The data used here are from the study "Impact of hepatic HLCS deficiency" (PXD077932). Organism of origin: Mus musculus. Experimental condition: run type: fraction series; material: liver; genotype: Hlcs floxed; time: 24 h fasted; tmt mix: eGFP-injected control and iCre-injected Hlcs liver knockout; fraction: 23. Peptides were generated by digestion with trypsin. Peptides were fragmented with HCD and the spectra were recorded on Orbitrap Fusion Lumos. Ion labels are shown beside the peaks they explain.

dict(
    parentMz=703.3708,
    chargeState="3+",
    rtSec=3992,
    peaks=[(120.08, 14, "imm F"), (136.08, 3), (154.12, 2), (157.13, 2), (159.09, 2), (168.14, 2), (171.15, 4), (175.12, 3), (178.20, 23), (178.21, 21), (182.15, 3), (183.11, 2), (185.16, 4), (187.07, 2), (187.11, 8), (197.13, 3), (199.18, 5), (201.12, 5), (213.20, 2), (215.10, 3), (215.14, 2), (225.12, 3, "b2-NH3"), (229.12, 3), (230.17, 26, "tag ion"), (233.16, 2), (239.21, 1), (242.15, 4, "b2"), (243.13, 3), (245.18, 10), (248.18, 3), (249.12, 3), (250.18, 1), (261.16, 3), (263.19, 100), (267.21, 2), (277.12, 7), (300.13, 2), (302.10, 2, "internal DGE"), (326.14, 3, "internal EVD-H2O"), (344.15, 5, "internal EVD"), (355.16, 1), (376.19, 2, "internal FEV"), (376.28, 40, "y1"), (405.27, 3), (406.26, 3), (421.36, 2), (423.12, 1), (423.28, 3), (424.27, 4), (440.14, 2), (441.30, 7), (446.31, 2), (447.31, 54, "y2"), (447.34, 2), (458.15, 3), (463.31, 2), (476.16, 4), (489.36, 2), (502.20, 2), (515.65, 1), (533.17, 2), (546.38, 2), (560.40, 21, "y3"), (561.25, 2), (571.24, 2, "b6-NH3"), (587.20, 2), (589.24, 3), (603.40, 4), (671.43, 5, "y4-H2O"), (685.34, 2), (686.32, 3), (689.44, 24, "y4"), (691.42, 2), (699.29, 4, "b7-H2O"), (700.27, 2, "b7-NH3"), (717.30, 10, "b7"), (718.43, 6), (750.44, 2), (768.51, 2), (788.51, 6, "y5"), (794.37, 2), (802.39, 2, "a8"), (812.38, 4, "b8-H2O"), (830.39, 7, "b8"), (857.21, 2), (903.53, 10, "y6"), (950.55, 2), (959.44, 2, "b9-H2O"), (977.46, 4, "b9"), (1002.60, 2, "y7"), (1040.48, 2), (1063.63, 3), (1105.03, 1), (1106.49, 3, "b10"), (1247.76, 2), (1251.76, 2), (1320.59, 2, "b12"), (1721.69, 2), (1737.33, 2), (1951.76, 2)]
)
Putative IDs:
  LQSSDGEIFEVDVEIAK(+229.16) | 99%
Monoisotopic mass: 2107.0888 Da; Precursor error: +0.9 ppm; Intensity explained: 44%; Neutral mass: 2107.091 Da